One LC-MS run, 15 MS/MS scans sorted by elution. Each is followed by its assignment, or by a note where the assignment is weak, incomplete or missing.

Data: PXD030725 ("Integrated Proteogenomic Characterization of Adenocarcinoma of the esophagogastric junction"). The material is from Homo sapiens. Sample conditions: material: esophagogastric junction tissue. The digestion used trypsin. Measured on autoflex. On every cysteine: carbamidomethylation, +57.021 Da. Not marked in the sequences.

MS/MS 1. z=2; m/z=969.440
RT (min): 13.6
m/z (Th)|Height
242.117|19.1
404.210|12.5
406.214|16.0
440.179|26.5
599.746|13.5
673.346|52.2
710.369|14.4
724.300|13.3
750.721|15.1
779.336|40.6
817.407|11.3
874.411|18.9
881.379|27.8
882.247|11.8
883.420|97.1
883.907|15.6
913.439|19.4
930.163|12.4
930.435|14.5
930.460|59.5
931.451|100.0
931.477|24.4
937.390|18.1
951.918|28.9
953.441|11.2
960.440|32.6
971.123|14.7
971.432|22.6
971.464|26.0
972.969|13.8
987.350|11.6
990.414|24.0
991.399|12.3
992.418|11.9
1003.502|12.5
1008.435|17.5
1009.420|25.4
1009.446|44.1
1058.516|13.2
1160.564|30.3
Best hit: DGPP(+15.99)GPAGNTGAP(+15.99)GSP(+15.99)GVSGP(+15.99)K 0.35
Identified fragments:
883.420 y20^2+
930.460 y10
673.346 y7
779.336 b9
960.440 parent-H2O^2+
440.179 b5
990.414 b12-H2O
913.439 y10-NH3
242.117 a3
874.411 y20-H2O^2+
937.390 b11
1008.435 b12
1058.516 y12
404.210 y4
991.399 b12-NH3
817.407 y9

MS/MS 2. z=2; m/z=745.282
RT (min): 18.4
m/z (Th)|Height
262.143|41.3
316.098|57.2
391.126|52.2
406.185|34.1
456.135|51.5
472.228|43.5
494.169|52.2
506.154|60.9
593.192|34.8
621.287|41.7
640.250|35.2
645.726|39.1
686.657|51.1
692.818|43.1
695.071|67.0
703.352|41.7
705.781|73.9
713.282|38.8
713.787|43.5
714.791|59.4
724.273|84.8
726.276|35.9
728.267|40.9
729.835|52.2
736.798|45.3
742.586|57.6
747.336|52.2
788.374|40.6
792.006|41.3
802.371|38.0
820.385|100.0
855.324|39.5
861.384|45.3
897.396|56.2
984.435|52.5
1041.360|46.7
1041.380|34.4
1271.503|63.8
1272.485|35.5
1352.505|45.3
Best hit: M(+15.99)ADGDSFNEMNSR 0.55
Identified fragments:
1271.503 y11
506.154 b5
316.098 b3-H2O
897.396 y7
984.435 y8
391.126 b4
593.192 b6

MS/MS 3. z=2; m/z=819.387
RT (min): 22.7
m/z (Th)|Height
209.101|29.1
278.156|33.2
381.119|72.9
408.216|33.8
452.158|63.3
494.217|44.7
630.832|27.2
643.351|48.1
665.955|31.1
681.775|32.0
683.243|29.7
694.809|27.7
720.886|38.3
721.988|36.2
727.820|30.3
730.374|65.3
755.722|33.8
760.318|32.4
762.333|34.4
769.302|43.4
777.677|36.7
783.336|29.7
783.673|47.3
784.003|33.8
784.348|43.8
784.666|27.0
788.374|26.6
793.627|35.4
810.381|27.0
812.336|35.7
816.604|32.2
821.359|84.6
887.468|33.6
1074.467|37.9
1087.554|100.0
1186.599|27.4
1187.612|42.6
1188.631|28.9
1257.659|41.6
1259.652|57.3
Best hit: CGYAVGGSGVSATPAQR 0.90
PTMs: only the fixed ones
Calculated mass: 1636.7628 Da
Bonds covered: 5 of 16
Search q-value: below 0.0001
Species: Homo sapiens
Order not fixed by the main ion series: C1-Y3, G6-V10, A12-R17
Identified fragments:
1087.554 y12
381.119 b3
730.374 y7
452.158 b4
643.351 y6
1257.659 y14
1186.599 y13
810.381 parent-H2O^2+

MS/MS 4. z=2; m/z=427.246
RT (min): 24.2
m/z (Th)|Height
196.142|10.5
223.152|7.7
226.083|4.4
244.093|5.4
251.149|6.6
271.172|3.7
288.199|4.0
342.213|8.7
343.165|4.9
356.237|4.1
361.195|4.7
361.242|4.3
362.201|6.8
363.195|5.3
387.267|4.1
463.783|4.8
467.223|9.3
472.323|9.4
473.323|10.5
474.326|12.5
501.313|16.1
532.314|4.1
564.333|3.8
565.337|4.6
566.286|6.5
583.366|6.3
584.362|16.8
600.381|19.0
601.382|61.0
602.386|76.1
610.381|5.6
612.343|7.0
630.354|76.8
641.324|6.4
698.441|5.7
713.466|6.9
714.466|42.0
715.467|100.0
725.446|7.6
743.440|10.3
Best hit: unidentified

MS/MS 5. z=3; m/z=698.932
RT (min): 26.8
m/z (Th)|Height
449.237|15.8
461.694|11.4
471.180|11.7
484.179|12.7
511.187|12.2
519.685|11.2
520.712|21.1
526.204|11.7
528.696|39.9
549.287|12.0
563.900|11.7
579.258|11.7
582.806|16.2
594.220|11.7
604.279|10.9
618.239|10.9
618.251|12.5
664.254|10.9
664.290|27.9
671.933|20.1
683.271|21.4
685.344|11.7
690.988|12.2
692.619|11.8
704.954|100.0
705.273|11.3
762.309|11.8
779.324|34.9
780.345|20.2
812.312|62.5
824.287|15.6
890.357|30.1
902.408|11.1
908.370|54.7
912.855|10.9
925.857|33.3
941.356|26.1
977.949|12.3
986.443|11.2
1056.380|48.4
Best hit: SDGHNTAEEDMEDDTSWR 0.99
PTMs: none
Calculated mass: 2093.7869 Da
Bonds covered: 8 of 17
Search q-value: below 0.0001
Species: Homo sapiens
Order not fixed by the main ion series: S1-N5, T6-A7, D13-T15, S16-R18
Identified fragments:
812.312 b8
908.370 y7
1056.380 b10
528.696 b10^2+
779.324 y6
890.357 y7-H2O
941.356 b9
683.271 b7
824.287 b15^2+
511.187 b5
762.309 y6-NH3
471.180 b9^2+
594.220 b11^2+
519.685 b10-H2O^2+

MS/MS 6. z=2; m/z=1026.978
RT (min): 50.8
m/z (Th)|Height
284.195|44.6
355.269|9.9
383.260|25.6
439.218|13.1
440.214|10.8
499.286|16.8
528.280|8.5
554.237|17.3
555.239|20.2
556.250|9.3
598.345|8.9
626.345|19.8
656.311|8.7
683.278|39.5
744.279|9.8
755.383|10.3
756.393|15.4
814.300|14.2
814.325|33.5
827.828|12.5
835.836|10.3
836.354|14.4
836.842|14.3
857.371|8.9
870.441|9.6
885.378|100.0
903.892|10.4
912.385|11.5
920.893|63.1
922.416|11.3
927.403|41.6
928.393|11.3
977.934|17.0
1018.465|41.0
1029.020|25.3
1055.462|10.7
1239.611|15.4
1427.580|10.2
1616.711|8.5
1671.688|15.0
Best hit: VLAVN(+0.98)QENEQLMEDYEK 0.70; alternatively VLAVNQ(+0.98)ENEQLMEDYEK 0.30
Species: Homo sapiens
Identified fragments, assuming the first:
885.378 y14^2+
920.893 y15^2+
284.195 b3
927.403 y7
1018.465 parent-NH3^2+
683.278 y5
814.325 y6
383.260 b4
626.345 b6
554.237 y4
1239.611 b11
439.218 y3
912.385 y15-NH3^2+
1055.462 y8
755.383 b7
835.836 y13^2+
1427.580 y11
355.269 a4

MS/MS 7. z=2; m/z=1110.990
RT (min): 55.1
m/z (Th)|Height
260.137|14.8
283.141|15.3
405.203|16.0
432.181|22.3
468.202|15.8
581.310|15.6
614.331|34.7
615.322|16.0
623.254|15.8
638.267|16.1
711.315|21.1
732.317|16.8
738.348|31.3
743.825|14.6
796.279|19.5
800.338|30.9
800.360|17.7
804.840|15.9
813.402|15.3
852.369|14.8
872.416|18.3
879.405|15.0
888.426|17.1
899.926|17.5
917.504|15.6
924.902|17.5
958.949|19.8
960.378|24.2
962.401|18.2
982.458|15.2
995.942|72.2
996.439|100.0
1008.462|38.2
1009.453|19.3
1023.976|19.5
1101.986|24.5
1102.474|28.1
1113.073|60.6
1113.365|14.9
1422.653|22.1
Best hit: AFQYVETHGEVCPANWTPD 0.25; alternatively GERHGSSSGSSSRYGQHGSGSR isolated at M+1 0.20
Identified fragments, assuming the first:
996.439 b17^2+ iso1
995.942 b17^2+
738.348 b6
1102.474 parent-NH3^2+
1101.986 parent-H2O^2+
960.378 y8
711.315 b12^2+
800.360 y7
283.141 PAN internal
852.369 b15^2+

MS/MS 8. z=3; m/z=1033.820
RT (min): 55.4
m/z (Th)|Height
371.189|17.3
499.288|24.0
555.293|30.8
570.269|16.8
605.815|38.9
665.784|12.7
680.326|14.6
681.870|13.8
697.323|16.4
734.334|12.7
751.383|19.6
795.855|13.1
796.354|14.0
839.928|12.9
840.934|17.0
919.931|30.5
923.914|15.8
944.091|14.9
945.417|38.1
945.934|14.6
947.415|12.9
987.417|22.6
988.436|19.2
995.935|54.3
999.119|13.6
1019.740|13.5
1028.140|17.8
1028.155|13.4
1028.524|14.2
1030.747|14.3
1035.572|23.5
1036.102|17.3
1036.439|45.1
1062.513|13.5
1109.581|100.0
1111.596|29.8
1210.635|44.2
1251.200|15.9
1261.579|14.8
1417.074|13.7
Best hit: AFQYVETHGEVCPANWTPDSPTIKPSPA 0.90
PTMs: only the fixed ones
Calculated mass: 3098.4444 Da
Bonds covered: 7 of 27
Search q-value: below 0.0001
Species: Homo sapiens
Order not fixed by the main ion series: A1-H8, G9-V11, P13-W16, P18-I23, P25-A28
Identified fragments:
1109.581 y11
995.935 b17^2+
1210.635 y12
605.815 y12^2+
945.417 b16^2+
555.293 y11^2+
919.931 y17^2+
499.288 y5
987.417 b17-NH3^2+
1028.140 parent-NH3^3+
371.189 y4
570.269 PANWT internal
1261.579 b11
1062.513 y20^2+
839.928 y16^2+

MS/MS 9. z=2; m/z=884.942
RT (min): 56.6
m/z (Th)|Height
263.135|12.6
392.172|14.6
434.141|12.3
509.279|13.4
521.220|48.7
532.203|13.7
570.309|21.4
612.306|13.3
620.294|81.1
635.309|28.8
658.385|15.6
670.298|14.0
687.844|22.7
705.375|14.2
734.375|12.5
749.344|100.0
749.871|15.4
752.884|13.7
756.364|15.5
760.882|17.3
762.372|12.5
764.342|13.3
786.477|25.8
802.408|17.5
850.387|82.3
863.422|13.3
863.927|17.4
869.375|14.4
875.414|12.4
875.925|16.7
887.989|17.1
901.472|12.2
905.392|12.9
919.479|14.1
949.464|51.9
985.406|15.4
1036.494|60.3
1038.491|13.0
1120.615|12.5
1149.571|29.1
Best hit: VYEEVLSVTPN(+0.98)DGFAK 0.75
Identified fragments:
749.344 y7
850.387 y8
620.294 b5
1036.494 y10
949.464 y9
521.220 b4
1149.571 y11
802.408 b7-H2O
875.925 parent-H2O^2+
919.479 b8
532.203 PN(+0.98)DGF internal
263.135 b2
901.472 b8-H2O

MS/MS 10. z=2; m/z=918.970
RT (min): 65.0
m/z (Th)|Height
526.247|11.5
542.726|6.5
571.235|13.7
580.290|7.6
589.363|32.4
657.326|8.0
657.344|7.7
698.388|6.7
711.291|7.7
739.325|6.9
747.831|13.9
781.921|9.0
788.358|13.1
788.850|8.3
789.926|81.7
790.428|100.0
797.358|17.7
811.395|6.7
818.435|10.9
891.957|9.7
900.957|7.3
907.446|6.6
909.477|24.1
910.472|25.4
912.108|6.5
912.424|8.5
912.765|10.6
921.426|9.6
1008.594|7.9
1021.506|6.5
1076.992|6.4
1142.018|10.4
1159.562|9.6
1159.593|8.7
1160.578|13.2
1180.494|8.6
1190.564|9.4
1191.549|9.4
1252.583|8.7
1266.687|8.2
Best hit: QEPSQGTTTFAVTSILR isolated at M+1 0.15; alternatively Q(+0.98)EPSQGTTTFAVTSILR 0.10; alternatively QEPSQ(+0.98)GTTTFAVTSILR 0.10
Identified fragments, assuming the first:
790.428 y15^2+ iso1
789.926 y15^2+
589.363 y5
909.477 parent-H2O^2+
1266.687 y12
711.291 b7-NH3

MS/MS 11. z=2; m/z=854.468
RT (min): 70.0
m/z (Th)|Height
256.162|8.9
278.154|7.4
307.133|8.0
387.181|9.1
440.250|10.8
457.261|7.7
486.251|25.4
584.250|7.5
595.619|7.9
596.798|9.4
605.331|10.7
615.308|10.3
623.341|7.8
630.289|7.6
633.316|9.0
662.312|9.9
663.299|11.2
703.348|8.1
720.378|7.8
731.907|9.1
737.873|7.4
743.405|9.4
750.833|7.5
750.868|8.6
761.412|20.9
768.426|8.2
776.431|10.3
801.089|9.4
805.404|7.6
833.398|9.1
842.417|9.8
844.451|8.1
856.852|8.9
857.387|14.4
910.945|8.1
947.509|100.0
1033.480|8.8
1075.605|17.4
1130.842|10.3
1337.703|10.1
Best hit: VGLTDFKPGYWIGVR 0.85
PTMs: none
Calculated mass: 1706.9144 Da
Bonds covered: 5 of 14
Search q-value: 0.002
Species: Homo sapiens
Order not fixed by the main ion series: V1-G2, L3-T4, P8-R15
Identified fragments:
947.509 y8
486.251 b5
761.412 b7
1075.605 y9
605.331 a6
615.308 b6-H2O
776.431 y13^2+
1337.703 y11
743.405 b7-H2O
633.316 b6

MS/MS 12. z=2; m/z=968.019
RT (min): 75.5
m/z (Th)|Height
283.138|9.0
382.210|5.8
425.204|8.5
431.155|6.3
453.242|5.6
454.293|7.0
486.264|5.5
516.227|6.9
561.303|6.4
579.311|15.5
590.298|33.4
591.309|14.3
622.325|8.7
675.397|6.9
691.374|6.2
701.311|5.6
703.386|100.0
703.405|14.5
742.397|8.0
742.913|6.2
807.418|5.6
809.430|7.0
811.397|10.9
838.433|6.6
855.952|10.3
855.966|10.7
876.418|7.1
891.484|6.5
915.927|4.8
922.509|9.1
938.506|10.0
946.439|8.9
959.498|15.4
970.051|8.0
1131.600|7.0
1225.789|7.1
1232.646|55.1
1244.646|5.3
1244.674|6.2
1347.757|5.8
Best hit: (+26.02)-AGAVGAHLPASGLDIFGDLK 0.35
Identified fragments:
703.386 b8
1232.646 y12
590.298 b7
579.311 y5
959.498 parent-NH3^2+
622.325 b14^2+
838.433 b18^2+
561.303 y5-H2O
382.210 b5
453.242 b6
807.418 y7

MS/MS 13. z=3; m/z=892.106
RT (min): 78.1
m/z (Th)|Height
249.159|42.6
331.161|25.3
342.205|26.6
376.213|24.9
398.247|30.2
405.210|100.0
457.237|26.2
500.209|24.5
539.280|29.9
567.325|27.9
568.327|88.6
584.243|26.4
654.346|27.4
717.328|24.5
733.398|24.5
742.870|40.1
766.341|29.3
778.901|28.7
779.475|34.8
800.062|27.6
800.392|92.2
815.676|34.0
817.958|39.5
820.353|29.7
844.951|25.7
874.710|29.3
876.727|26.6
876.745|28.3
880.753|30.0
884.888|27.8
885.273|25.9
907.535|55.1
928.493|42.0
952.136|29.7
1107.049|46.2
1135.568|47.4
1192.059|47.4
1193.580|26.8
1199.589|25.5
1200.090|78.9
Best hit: YIQGGDWGSLICTNMAQLVPSHVK 0.90
PTMs: only the fixed ones
Calculated mass: 2673.3043 Da
Bonds covered: 8 of 23
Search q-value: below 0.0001
Species: Homo sapiens
Order not fixed by the main ion series: Y1-I2, G5-W7, G8-I11, C12-A16, L18-V19, P20-K24
Identified fragments:
405.210 b3
907.535 y8
1135.568 y21^2+
1107.049 y20^2+
249.159 a2
742.870 y13^2+
779.475 y7
820.353 b7
567.325 y5
800.062 y22^3+
654.346 y12-NH3^2+
1199.589 y22^2+

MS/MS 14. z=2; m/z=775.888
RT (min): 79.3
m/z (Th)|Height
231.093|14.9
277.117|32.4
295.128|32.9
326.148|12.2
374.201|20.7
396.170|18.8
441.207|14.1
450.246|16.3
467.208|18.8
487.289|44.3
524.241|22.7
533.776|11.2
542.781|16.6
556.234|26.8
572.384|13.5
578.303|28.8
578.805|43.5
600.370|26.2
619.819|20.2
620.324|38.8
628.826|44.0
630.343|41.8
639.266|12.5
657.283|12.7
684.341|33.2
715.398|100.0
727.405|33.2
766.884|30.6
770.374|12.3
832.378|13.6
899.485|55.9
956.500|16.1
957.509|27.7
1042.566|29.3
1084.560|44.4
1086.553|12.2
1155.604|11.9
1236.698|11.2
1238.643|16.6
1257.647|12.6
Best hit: YPLIIDPSGQATEF 0.98
PTMs: none
Calculated mass: 1549.7664 Da
Bonds covered: 9 of 13
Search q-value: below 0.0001
Species: Homo sapiens
Order not fixed by the main ion series: Y1-L3, P7-S8, E13-F14
Identified fragments:
715.398 b6
899.485 b8
1084.560 b10
487.289 b4
295.128 y2
277.117 y2-H2O
766.884 parent-H2O^2+
600.370 b5
374.201 b3
467.208 y4
396.170 y3
1238.643 b12-H2O
956.500 b9
441.207 PSGQA internal
1155.604 b11

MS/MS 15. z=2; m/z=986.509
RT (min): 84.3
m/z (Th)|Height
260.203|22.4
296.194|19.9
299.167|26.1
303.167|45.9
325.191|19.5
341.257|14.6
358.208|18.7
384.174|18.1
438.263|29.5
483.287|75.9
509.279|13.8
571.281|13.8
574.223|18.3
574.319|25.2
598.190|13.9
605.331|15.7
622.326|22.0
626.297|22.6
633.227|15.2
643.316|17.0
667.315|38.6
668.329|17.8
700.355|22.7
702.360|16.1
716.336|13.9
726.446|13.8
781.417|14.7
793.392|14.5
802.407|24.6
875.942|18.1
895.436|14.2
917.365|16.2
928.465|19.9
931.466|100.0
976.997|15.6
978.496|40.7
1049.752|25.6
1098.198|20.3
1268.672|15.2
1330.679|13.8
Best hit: none found